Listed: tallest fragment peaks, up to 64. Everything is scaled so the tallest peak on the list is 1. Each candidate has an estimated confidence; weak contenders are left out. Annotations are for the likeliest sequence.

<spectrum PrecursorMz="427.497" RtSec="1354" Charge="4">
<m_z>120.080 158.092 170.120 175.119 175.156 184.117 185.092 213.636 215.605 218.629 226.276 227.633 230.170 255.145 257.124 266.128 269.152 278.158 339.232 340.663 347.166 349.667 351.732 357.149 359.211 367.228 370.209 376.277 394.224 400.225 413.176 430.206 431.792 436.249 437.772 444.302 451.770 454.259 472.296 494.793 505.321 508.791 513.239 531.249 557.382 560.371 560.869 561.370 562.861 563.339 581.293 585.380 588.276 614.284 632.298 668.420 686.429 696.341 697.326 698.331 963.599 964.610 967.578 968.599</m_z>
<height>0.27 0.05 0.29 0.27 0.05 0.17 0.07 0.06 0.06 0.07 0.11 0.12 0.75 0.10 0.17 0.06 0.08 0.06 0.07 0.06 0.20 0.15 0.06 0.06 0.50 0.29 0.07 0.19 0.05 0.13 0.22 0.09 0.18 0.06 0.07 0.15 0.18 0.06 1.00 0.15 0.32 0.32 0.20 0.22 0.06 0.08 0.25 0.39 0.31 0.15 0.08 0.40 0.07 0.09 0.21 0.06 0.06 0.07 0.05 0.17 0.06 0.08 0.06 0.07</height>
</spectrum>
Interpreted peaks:
imm(F) 120.080
b1++ 184.117
b2-H2O++ 218.629
b2++ 227.633
intact tag 230.170
a1+ 339.232
b4-H2O++ 340.663
b4++ 349.667
b1+ 367.228
y1+ 376.277
y3++ 431.792
b2-H2O+ 436.249
b2+ 454.259
y2+ 505.321
b4+ 698.331
Rank 1: [TMT6plex]-HSEDFK[TMT6plex]EK[TMT6plex] (0.99)
Mods: a TMT 6/10/11-plex tag on the N-terminus, a TMT 6/10/11-plex tag on K6 and a TMT 6/10/11-plex tag on K8
Molecular formula: C68[13C]12H126N15[15N]3O22
Theoretical neutral mass: 1705.9608 Da
Share of listed intensity explained: 28%
Measured neutral mass: 1705.959 Da
Residues the ladder does not order: E3-D4

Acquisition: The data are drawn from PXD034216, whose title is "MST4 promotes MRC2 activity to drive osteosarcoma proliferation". The biological source of the sample is Homo sapiens. Conditions of this sample: strain: SaOS-2; material: osteosarcoma cells; tmt mix: MST4 overexpression and empty vector control, three replicates each. The proteins underwent trypsin digestion. Instrument: Orbitrap Fusion, HCD.